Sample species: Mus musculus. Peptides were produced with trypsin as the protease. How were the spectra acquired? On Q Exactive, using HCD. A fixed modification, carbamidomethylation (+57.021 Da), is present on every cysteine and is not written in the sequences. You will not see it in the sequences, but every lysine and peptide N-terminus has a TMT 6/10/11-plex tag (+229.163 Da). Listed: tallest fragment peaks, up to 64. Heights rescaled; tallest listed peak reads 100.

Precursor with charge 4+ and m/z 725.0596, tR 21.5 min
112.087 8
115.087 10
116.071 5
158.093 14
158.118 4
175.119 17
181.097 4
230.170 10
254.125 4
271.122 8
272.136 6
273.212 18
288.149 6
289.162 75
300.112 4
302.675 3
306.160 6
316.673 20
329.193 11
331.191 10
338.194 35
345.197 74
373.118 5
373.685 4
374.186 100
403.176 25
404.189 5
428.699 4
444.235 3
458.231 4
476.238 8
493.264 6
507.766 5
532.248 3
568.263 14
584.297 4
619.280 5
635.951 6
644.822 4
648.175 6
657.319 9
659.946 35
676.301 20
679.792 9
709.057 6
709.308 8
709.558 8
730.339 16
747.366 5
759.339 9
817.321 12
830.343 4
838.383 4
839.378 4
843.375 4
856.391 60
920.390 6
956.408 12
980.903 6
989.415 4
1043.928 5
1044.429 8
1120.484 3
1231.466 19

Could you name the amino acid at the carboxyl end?
R, that is, arginine.

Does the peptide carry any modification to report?
Yes, it is modified: oxidation on M16.

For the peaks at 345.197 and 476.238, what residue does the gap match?
For a gap of 131.041, the match is methionine (M), with residue mass 131.040.

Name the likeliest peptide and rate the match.
DMRDPAVCRPCDCDPM[Oxidation]GSQDGGR 99%

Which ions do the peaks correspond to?
y1 175.119, y3 289.162, y4 404.189, y5 532.248, y6 619.280, y7 676.301, y9 920.390, b1 345.197, b2 476.238, b3++ 316.673, b4 747.366, b4++ 374.186, b6++ 458.231, b7++ 507.766, b12+++ 568.263, b14++ 989.415, b14+++ 659.946, y1-NH3 158.093, y3-NH3 272.136, y8-CH4SO 759.339, y9-CH4SO 856.391, b4-NH3 730.339, b9-NH3++ 657.319, b12-NH3++ 843.375, b14-NH3++ 980.903, precursor-CH4SO++++ 709.057, MR internal 288.149, PCD internal 373.118, MRD internal 403.176, PAVCR internal 584.297, PCDCD internal 648.175, imm. R-NH3 112.087, whole tag 230.170, precursor-CH4SO++++ isotope 709.308, precursor-CH4SO++++ 2nd isotope 709.558

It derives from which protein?
Laminin subunit beta-2 (Lamb2, Q61292), residues 403 to 425.

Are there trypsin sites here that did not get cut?
Uncut after R3; total 1.

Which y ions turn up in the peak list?
y1, y3, y4, y5, y6, y7 and y9.

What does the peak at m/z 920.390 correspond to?
m/z 920.390 is identified as y9, representing the last 9 residues (PMGSQDGGR), charge 1+.